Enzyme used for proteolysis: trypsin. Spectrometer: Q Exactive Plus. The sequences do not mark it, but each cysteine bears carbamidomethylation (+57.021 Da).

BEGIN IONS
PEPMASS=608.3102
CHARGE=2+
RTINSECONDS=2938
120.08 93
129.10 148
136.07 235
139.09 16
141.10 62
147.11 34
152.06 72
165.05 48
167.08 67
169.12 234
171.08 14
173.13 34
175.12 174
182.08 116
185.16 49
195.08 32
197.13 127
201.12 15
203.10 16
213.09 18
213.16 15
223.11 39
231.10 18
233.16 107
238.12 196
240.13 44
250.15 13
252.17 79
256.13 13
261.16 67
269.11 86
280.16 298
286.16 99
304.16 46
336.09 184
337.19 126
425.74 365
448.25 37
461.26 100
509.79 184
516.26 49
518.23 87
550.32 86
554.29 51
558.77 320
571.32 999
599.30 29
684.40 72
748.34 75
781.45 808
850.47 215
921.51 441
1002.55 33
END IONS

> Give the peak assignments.
175.12 → y1
304.16 → y2
571.32 → y5
286.16 → y5 2+
684.40 → y6
781.45 → y7
558.77 → y10 2+
197.13 → b2
554.29 → y5-NH3
850.47 → y8-H3PO4
425.74 → y8-H3PO4 2+
921.51 → y9-H3PO4
461.26 → y9-H3PO4 2+
509.79 → y10-H3PO4 2+
250.15 → b3-H2O
337.19 → b4-H3PO4
599.30 → prec-H2O 2+
336.09 → internal PAS(+79.97)

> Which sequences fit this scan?
VPAS(+79.97)PLPGLER
Certainty: 99%

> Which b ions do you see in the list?
b2.

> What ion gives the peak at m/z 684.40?
That's y6 at m/z 684.40, in other words the last 6 residues (LPGLER), charge 1+.

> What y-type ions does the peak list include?
y1, y2, y5, y6, y7 and y10.